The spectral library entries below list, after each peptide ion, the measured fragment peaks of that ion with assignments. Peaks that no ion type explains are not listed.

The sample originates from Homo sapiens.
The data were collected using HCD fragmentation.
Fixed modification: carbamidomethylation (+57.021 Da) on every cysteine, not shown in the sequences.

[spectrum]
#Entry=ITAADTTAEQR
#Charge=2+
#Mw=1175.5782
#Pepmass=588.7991
m/z (Th) | intensity | ion
--- | --- | ---
102.056 | 19 | imm E
143.082 | 8 | internal AA
145.098 | 9 | internal TA-CO
173.092 | 6 | internal TA
175.119 | 6 | y1
187.144 | 53 | a2
197.129 | 54 | b2-H2O
215.140 | 45 | b2
268.166 | 34 | b3-H2O
303.177 | 20 | y2
503.258 | 6 | y4
604.304 | 37 | y5
705.352 | 34 | y6
820.381 | 56 | y7
891.419 | 46 | y8
962.456 | 100 | y9
1063.503 | 31 | y10
Probability: 0.99

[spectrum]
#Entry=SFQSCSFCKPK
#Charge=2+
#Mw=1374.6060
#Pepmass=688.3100
m/z (Th) | intensity | ion
--- | --- | ---
101.071 | 22 | imm Q
101.108 | 2 | imm K
120.081 | 16 | imm F
129.102 | 26 | y1-H2O
130.086 | 5 | y1-NH3
133.043 | 9 | imm C(cam)
147.113 | 14 | y1
207.113 | 50 | a2
226.155 | 20 | y2-H2O
235.107 | 11 | b2
244.165 | 100 | y2
363.166 | 2 | b3
372.263 | 5 | y3
532.293 | 4 | y4
679.364 | 2 | y5
766.389 | 6 | y6
926.418 | 4 | y7
1013.458 | 8 | y8
Probability: 0.99

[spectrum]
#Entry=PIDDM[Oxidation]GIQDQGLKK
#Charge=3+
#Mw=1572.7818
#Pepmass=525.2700
m/z (Th) | intensity | ion
--- | --- | ---
129.103 | 43 | y1-H2O
130.087 | 14 | y1-NH3
147.113 | 22 | y1
183.149 | 100 | a2
211.144 | 30 | b2
244.093 | 6 | internal QD
275.208 | 10 | y2
287.190 | 6 | y5^2
326.172 | 7 | b3
441.198 | 21 | b4
445.314 | 17 | y4
503.937 | 9 | p-CH4SO^3
556.351 | 11 | y5-NH3
567.305 | 7 | y10^2
573.375 | 24 | y5
581.258 | 10 | b6-CH4SO
627.245 | 12 | b6-H2O
645.255 | 42 | b6
650.332 | 9 | y12-CH4SO^2
682.329 | 22 | y12^2
688.400 | 34 | y6
706.875 | 7 | y13-CH4SO^2
707.375 | 8 | y13-CH4SO^2 isotope
730.354 | 9 | y13-NH3^2
738.874 | 8 | y13^2
739.374 | 12 | y13^2 isotope
758.342 | 9 | b7
816.460 | 48 | y7
1001.426 | 7 | b9
Probability: 0.99

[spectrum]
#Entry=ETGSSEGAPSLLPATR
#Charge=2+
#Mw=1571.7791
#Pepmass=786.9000
m/z (Th) | intensity | ion
--- | --- | ---
175.119 | 2 | y1
185.092 | 2 | internal PS
199.071 | 3 | internal SE-H2O
203.102 | 1 | a2
213.087 | 3 | b2-H2O
217.082 | 2 | internal SE
231.097 | 2 | b2
256.093 | 2 | internal SEG-H2O
270.108 | 2 | b3-H2O
274.103 | 4 | internal SEG
298.175 | 1 | internal PSL
345.141 | 1 | internal SEGA
347.202 | 1 | y3
357.140 | 6 | b4-H2O
375.148 | 1 | b4
411.260 | 1 | internal PSLL
427.228 | 3 | y4-NH3
427.756 | 3 | y8^2
444.174 | 2 | b5-H2O
444.255 | 44 | y4
462.182 | 1 | b5
557.339 | 10 | y5
573.215 | 3 | b6-H2O
591.226 | 1 | b6
630.235 | 6 | b7-H2O
648.242 | 1 | b7
670.424 | 3 | y6
691.289 | 1 | a8
701.272 | 9 | b8-H2O
719.282 | 4 | b8
757.453 | 3 | y7
836.499 | 2 | y8-H2O
854.507 | 100 | y8
925.544 | 8 | y9
982.566 | 30 | y10
1111.611 | 10 | y11
1198.639 | 9 | y12
1285.671 | 2 | y13
1342.692 | 3 | y14
Probability: 0.99